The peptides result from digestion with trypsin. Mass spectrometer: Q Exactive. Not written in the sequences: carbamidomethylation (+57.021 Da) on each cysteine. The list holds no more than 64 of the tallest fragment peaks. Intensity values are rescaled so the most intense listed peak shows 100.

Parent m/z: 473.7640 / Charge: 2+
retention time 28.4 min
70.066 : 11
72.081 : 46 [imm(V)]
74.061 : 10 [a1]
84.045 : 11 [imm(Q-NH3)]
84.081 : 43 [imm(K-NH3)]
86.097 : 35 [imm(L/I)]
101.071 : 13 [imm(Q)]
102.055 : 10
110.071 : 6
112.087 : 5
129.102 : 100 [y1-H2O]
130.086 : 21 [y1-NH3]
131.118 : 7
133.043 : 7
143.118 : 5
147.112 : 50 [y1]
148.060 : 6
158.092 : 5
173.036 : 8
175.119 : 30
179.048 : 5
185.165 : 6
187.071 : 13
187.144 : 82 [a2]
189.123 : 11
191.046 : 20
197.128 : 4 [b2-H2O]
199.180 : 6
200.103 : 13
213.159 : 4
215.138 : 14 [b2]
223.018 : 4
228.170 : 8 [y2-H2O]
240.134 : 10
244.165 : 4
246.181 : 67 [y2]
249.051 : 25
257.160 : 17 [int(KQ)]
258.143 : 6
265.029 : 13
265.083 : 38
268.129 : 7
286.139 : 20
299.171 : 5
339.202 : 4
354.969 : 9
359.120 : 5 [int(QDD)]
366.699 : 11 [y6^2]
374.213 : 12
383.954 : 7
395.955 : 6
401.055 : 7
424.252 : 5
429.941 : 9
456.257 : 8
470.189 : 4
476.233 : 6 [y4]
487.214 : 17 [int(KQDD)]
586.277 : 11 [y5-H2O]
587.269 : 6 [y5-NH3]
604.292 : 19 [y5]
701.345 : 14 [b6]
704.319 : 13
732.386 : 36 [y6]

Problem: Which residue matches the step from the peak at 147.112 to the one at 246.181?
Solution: A gap of 99.069 fits valine (V), residue mass 99.068.

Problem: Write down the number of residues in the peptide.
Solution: Length: 8 residues.

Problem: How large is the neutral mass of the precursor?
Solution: It comes to 945.513 Da, via (m/z − 1.00728) × 2.

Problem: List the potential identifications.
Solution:
#1 TLKQDDVK (99%)

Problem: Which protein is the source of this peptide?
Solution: BTB/POZ domain-containing protein 8 (C1H1orf146, A0A5F8A6B3, Macaca mulatta), residues 771 to 778 (not unique: other genes encoding it, 2).

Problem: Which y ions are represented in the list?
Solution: y1, y2, y4, y5 and y6.

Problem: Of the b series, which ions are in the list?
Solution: b2 and b6.